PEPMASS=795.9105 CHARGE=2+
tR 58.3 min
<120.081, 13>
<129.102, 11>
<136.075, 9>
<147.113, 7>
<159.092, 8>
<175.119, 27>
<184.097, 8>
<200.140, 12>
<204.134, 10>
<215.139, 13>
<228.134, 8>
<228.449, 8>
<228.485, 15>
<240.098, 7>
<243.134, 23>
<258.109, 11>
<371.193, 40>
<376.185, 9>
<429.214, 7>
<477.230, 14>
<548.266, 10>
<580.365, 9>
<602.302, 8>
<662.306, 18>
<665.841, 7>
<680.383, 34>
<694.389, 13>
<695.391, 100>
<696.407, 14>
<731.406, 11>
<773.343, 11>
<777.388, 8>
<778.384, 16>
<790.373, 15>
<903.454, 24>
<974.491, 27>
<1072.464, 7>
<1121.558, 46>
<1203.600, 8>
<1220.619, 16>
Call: IEQVFALQNATGDGK
ID confidence: 99%
Close rivals: none
Elemental formula: C69H111N19O24 | Precursor error: +0.9 ppm | Explained intensity: 56% | Bond coverage: 12 of 14 | Protein: Histone-lysine N-methyltransferase NSD3 (NSD3, Q9BZ95) | Protein's organism: Homo sapiens | Measured neutral mass: 1589.806 Da | Order not shown by the fragments: I1-E2, G12-D13
Interpreted peaks:
1121.558 y11
371.193 b3
974.491 y10
903.454 y9
243.134 b2
662.306 y7
1220.619 y12
790.373 y8
477.230 y5
120.081 imm F
215.139 a2
200.140 int. QV-CO
129.102 y1-H2O
773.343 y8-NH3
258.109 int. EQ
548.266 y6
204.134 y2
376.185 y4
228.134 int. QV
602.302 y12-NH3^2
1203.600 y12-NH3
147.113 y1
665.841 y13-H2O^2
240.098 int. EQ-H2O

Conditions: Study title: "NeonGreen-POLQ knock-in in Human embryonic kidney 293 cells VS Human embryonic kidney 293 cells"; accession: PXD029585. Sample organism: Homo sapiens. Experimental condition: strain: HEK-293T; material: nuclear extract; extract: mNeonGreen-Trap immunoprecipitation. Protein digestion was performed with trypsin. Fragmentation: HCD; instrument: Orbitrap Exploris 480.